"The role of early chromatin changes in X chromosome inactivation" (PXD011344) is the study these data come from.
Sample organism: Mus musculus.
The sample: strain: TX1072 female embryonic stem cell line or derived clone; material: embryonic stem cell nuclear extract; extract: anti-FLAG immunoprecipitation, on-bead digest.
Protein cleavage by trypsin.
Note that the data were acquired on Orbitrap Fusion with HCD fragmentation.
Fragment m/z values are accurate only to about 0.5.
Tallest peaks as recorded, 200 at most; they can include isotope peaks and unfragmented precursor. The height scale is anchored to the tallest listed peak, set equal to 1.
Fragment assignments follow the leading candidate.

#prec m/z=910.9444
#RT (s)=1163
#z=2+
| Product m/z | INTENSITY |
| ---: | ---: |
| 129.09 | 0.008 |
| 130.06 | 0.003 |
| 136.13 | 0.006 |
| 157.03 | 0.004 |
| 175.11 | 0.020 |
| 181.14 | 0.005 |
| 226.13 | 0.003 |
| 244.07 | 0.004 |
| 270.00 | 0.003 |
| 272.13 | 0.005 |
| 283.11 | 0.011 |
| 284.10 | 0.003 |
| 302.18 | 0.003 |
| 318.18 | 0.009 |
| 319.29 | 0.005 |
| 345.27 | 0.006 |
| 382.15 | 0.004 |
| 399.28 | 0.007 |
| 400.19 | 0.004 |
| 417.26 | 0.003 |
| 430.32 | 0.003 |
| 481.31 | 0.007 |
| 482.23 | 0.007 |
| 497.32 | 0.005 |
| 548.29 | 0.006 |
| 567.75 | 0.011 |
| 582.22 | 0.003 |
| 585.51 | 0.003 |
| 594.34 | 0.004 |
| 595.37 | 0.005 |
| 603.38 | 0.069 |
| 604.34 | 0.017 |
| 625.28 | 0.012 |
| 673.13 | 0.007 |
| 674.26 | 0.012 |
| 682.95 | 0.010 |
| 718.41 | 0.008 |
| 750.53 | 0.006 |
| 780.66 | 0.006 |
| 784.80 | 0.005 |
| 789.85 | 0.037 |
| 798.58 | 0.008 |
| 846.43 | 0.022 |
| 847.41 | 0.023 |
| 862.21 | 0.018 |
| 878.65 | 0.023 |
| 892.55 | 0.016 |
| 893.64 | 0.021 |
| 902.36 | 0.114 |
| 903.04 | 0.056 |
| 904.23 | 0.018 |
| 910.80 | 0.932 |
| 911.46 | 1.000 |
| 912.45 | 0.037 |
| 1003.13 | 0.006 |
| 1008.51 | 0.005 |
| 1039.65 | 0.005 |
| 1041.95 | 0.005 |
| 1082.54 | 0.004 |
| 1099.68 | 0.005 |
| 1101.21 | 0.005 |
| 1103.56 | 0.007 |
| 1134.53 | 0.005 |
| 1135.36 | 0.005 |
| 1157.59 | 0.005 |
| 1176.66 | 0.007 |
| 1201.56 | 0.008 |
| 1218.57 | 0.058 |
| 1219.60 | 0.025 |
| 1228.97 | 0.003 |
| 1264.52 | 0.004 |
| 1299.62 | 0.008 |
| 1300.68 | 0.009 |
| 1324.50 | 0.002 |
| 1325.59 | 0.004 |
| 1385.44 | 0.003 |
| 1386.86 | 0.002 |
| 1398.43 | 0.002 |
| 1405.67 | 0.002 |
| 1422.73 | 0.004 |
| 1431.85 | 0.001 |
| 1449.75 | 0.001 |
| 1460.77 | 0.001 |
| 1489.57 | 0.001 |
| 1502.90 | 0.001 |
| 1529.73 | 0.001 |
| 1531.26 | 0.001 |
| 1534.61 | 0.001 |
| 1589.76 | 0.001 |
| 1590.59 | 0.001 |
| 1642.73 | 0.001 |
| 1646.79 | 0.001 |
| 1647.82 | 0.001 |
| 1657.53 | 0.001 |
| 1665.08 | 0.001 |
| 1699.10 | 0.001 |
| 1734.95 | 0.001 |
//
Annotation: 175.11 -> y1 | 417.26 -> y4 | 603.38 -> y5 | 718.41 -> y6 | 847.41 -> y7 | 1157.59 -> y9 | 1422.73 -> y11 | 270.00 -> b2 | 1103.56 -> b8 | 1218.57 -> b9 | 1589.76 -> b12 | 157.03 -> y1-H2O | 382.15 -> b3-NH3 | 1201.56 -> b9-NH3 | 129.09 -> a1 | 902.36 -> prec-H2O^2 | 136.13 -> Y immonium | 604.34 -> y5 13C | 1219.60 -> b9 13C | 1590.59 -> b12 13C
Assignment: RIEQHYFEDWGKGR 0.99
Mods: none | Elemental formula: C82H117N25O23 | Theoretical neutral mass: 1819.8754 Da | From protein: Metaxin-2 (Mtx2, O88441) | Taxon: Mus musculus | Observed mass: 1819.874 Da | Stretches of unproven order: R1-I2, Q4-H5, Y6-F7, G11-K12